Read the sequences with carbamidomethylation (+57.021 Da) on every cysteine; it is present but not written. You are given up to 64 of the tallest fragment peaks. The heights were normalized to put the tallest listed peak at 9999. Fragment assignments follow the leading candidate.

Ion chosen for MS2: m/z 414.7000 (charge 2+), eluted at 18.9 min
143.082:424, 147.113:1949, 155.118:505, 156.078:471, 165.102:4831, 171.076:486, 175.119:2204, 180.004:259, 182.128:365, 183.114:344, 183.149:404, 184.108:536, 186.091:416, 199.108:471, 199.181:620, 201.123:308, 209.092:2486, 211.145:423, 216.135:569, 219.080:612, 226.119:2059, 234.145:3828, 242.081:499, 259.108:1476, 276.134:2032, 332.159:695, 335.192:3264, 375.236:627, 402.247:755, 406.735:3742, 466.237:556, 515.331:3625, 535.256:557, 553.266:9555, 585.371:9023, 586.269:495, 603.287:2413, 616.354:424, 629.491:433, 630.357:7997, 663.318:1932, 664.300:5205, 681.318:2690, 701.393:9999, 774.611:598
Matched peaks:
553.266 → y5
664.300 → y6-NH3
234.145 → y2
335.192 → y3
681.318 → y6
276.134 → b2
147.113 → y1
663.318 → y6-H2O
259.108 → b2-NH3
332.159 → y6-H2O^2
216.135 → y2-H2O
535.256 → y5-H2O
466.237 → y4
Best hit: FQSMTSK
ID confidence: confident
Monoisotopic mass: 827.3847 Da; Precursor error: +0.9 ppm; Intensity explained: 37%; Bond coverage: 6 of 6; Protein's organism: Homo sapiens; Order taken from the database: none

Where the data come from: Sample organism: Homo sapiens. Conditions of this sample: strain: HEK293T; material: virus-like particles; genotype: GAG-RNF41 bait. The protein sample was treated with trypsin for digestion. MS/MS fragmentation: HCD.